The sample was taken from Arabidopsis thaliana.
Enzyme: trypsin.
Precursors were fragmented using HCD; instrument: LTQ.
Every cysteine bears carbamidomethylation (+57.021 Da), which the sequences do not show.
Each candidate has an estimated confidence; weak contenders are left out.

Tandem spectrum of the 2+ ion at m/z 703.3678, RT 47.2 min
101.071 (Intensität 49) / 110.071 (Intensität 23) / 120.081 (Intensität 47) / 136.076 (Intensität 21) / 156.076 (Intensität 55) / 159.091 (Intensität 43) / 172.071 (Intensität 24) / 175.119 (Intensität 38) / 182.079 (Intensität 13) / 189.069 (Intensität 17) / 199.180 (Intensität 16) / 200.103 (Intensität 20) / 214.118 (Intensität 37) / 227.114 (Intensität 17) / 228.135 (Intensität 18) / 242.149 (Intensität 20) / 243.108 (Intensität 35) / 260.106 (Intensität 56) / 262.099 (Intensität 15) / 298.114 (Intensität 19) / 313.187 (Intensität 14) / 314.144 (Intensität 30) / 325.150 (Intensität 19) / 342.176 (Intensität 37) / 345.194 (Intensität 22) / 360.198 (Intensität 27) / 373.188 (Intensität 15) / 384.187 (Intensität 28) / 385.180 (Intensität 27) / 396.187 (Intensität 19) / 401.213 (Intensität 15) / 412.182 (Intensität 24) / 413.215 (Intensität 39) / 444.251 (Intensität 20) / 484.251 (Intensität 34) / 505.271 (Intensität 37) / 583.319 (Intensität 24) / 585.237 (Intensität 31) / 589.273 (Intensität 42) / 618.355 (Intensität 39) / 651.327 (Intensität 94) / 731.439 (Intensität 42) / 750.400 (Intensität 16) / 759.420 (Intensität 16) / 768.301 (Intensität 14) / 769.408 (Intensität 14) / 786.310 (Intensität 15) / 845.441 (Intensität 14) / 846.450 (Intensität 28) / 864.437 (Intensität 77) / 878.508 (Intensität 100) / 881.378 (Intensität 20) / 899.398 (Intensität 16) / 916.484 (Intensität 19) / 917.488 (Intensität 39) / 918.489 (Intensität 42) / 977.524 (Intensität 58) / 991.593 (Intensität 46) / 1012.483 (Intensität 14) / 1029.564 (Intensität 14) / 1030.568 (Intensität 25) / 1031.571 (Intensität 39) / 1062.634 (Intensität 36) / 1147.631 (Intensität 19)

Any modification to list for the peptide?
No, nothing to report.

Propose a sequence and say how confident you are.
NGSGLINVPMTFR
Confidence: confident

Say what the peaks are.
- y5, 651.327
- y7, 864.437
- y8, 977.524
- immonium F, 120.081
- y1, 175.119
- b5-NH3, 412.182
- b2, 172.071
- b4-H2O, 298.114
- y10, 1147.631
- y6, 750.400

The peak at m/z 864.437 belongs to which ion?
m/z 864.437 is y7: the last 7 residues (NVPMTFR), charge 1+.

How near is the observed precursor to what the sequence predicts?
From the calculated m/z, 703.3665, an error of +1.9 ppm follows.

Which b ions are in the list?
b2.

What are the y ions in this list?
y1, y5, y6, y7, y8 and y10.